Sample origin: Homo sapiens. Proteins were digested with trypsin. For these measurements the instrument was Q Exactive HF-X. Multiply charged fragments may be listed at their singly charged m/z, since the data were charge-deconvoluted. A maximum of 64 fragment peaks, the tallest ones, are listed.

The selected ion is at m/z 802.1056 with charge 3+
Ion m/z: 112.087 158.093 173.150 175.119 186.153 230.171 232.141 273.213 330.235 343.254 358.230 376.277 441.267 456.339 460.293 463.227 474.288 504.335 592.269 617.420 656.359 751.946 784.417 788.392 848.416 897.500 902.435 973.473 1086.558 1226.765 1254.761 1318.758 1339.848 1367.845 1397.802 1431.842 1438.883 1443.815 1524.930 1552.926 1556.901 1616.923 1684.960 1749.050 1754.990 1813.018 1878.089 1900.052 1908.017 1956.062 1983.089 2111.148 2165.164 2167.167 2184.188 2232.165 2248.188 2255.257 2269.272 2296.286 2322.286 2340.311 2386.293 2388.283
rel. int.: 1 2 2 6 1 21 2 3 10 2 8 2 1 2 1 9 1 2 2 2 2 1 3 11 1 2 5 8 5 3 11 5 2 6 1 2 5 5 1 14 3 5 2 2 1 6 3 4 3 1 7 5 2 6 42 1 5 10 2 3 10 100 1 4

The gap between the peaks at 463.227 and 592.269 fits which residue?
Delta = 129.042; match: glutamate (E) (residue mass 129.043).

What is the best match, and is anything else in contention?
[TMT6plex]-QM[Oxidation]SGAQIK[TMT6plex]IANPVEGSSGR [very high, 99%]

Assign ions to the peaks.
R-NH3 immonium at 112.087, y1-NH3 at 158.093, y1 at 175.119, intact tag at 230.171, y2 at 232.141, a1 at 330.235, b1 at 358.230, b2-CH4SO at 441.267, y5 at 463.227, y6 at 592.269, b5-CH4SO at 656.359, b10²⁺ at 751.946, b6-CH4SO at 784.417, y8 at 788.392, b6 at 848.416, b7-CH4SO at 897.500, y9 at 902.435, y10 at 973.473, y11 at 1086.558, b8-CH4SO at 1254.761, b8 at 1318.758, b9-CH4SO at 1367.845, b9 at 1431.842, b10-CH4SO at 1438.883, y12 at 1443.815, b11-CH4SO at 1552.926, y13 at 1556.901, b11 at 1616.923, y14 at 1684.960, b13-CH4SO at 1749.050, b14-CH4SO at 1878.089, y17 at 1900.052, y18-CH4SO at 1983.089

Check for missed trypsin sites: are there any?
Missed sites: 1, after K8.

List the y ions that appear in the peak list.
y1, y2, y5, y6, y8, y9, y10, y11, y12, y13, y14 and y17.